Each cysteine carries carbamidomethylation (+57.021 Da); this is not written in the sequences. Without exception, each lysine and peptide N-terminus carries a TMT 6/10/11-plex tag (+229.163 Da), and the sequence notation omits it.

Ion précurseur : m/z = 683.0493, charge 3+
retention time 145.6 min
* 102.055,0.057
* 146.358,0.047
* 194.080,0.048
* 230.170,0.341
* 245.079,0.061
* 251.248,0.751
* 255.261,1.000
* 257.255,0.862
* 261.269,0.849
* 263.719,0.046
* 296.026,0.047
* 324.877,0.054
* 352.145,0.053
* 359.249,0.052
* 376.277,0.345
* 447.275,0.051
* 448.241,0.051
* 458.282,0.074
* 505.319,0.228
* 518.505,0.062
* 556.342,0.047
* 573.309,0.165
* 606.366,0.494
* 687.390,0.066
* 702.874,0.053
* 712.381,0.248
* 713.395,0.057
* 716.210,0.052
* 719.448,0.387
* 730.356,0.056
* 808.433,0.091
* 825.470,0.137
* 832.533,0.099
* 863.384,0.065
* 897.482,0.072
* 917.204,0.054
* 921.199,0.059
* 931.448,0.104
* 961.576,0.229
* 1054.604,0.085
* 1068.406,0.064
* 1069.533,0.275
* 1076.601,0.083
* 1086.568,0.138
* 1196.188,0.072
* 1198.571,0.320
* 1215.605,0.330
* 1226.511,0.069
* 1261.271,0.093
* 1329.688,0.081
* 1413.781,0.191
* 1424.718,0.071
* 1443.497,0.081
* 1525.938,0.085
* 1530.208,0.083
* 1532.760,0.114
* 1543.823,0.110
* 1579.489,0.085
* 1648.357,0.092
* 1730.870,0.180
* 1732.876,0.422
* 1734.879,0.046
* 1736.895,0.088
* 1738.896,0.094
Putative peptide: EVDRLEDELLTEK
Chance of being right: 0.99
PTMs: only the fixed ones
Precursor error: +0.5 ppm
Matched intensity: 36%
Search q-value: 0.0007
Precursor neutral mass: 2046.126 Da
Stretches of unproven order: E1-V2, R4-E6
Peak labels: 102.055 is immonium E | 230.170 is cleaved tag | 359.249 is y1-NH3 | 376.277 is y1 | 458.282 is b2 | 505.319 is y2 | 573.309 is b3 | 606.366 is y3 | 712.381 is b4-NH3 | 719.448 is y4 | 825.470 is b5-NH3 | 832.533 is y5 | 961.576 is y6 | 1069.533 is b7-NH3 | 1076.601 is y7 | 1086.568 is b7 | 1198.571 is b8-NH3 | 1215.605 is b8

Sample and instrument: Material from Mytilus galloprovincialis was analysed. Experimental condition: run type: fraction series; material: gills; mixed conditions: control, solvent control (acetone) and TDCPP 10 µg/L at 7 and 28 days; extract: high pH reversed-phase peptide fraction; fraction: fraction 1. Peptides were generated by digestion with trypsin. Source instrument: LTQ Orbitrap Elite.